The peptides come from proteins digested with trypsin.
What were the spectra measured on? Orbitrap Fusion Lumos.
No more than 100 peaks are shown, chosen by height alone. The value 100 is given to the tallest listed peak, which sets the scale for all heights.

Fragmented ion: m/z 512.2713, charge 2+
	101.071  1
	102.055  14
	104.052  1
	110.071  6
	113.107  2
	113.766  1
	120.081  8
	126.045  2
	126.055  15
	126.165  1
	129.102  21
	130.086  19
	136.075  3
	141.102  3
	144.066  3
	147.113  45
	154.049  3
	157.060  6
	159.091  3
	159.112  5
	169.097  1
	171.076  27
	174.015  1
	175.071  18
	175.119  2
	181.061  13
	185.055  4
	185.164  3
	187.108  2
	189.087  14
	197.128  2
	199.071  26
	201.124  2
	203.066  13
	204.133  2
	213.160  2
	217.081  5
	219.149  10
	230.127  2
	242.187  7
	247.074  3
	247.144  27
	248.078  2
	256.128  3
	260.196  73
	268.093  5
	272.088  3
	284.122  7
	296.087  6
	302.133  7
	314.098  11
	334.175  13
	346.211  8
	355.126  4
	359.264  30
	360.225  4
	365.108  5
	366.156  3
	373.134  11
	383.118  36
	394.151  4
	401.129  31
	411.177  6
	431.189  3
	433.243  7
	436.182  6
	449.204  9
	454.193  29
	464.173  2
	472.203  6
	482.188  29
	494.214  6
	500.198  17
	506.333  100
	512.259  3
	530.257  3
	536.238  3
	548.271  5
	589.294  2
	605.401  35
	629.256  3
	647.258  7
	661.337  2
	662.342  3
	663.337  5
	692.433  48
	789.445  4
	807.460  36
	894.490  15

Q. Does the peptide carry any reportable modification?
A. No modification to report.

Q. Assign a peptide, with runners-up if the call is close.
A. ESDSVFVLK
Conf.: confident

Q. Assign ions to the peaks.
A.
102.06	a1
120.08	F immonium
129.10	y1-H2O
130.09	y1-NH3
147.11	y1
159.11	internal-SV-CO
169.10	internal-SV-H2O
175.07	internal-SD-CO
185.06	internal-SD-H2O
185.16	internal-VL-CO
187.11	internal-SV
189.09	a2
199.07	b2-H2O
203.07	internal-SD
213.16	internal-VL
217.08	b2
219.15	internal-VF-CO
242.19	y2-H2O
247.14	internal-VF
260.20	y2
284.12	internal-DSV-H2O
302.13	internal-DSV
314.10	b3-H2O
334.18	internal-SVF
346.21	internal-VFV
359.26	y3
360.23	internal-FVL
401.13	b4-H2O
433.24	internal-SVFV
449.20	internal-DSVF
500.20	b5-H2O
506.33	y4
605.40	y5
692.43	y6
789.45	y7-H2O
807.46	y7
894.49	y8

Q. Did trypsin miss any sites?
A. No.